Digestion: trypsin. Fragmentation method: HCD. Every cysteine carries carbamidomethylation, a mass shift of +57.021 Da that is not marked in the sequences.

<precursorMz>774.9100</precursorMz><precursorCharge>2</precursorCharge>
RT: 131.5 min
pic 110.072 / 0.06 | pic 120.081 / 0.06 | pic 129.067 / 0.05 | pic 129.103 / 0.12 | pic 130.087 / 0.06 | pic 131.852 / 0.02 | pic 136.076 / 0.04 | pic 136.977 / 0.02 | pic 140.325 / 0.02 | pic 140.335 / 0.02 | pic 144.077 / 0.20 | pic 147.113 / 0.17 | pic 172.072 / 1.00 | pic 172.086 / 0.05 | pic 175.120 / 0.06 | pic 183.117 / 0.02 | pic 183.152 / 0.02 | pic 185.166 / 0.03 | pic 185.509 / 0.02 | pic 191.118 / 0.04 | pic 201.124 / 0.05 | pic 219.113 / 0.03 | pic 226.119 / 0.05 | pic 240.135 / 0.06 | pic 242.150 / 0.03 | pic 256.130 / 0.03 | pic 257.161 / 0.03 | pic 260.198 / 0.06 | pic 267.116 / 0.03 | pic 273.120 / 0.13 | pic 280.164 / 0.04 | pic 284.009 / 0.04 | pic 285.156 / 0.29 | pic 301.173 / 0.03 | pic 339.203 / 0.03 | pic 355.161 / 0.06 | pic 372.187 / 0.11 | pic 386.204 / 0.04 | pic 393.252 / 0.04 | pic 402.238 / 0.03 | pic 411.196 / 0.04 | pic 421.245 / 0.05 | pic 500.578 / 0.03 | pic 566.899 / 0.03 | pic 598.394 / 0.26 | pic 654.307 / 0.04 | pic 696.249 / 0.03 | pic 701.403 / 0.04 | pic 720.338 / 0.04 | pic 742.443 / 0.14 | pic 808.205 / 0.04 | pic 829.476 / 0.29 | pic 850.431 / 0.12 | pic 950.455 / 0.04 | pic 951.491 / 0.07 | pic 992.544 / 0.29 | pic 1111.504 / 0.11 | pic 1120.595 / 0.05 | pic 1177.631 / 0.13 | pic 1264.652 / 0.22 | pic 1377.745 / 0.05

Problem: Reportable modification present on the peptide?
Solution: Yes, report carbamylation on the N-terminus.

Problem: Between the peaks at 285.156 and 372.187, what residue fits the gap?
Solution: Between the peaks lies a gap of 87.031, matching serine (S), for which the residue mass is 87.032.

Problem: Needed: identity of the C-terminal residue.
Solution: K, that is, lysine.

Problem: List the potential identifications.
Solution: {"[Carbamyl]-QISGQYSGSPQLLK": "90%"}

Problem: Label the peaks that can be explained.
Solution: 129.103 = y1-H2O | 130.087 = y1-NH3 | 136.076 = imm. Y | 144.077 = a1 | 147.113 = y1 | 172.072 = b1 | 201.124 = internal IS | 226.119 = internal PQ | 242.150 = internal QL | 257.161 = a2 | 260.198 = y2 | 273.120 = internal SGQ | 285.156 = b2 | 339.203 = internal PQL | 355.161 = b3-NH3 | 372.187 = b3 | 386.204 = internal ISGQ | 411.196 = b4-H2O | 598.394 = y5 | 720.338 = b6 | 742.443 = y7 | 829.476 = y8 | 992.544 = y9 | 1120.595 = y10 | 1177.631 = y11 | 1264.652 = y12 | 1377.745 = y13